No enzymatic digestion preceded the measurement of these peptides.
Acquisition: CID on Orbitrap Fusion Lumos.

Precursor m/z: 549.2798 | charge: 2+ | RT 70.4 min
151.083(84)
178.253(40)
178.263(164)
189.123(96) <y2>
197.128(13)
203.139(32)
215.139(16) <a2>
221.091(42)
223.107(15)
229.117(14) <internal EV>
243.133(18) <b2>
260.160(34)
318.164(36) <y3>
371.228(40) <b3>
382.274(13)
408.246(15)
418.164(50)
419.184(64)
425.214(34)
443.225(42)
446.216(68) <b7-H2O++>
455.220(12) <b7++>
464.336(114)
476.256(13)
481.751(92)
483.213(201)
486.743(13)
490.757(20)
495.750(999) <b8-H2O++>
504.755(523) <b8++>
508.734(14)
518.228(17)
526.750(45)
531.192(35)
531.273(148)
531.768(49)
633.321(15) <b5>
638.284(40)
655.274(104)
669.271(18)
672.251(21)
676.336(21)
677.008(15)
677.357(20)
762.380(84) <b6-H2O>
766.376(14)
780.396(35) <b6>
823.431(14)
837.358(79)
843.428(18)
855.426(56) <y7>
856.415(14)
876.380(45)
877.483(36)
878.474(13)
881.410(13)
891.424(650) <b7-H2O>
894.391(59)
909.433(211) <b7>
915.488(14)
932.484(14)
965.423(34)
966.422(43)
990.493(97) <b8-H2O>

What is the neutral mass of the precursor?
Neutral mass = 2 × (m/z − 1.00728) = 1096.545 Da.

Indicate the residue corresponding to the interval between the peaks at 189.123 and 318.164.
The peaks are 129.041 apart, matching glutamate (E) with residue mass 129.043.

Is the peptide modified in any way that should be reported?
Nope.

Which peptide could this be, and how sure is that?
EIKDFFEVA (very high)

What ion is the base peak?
That's b8-H2O++ at m/z 495.750, in other words the first 8 residues (EIKDFFEV), charge 2+ after loss of water.

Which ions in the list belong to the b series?
b2, b3, b5, b6, b7 and b8.

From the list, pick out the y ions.
y2, y3 and y7.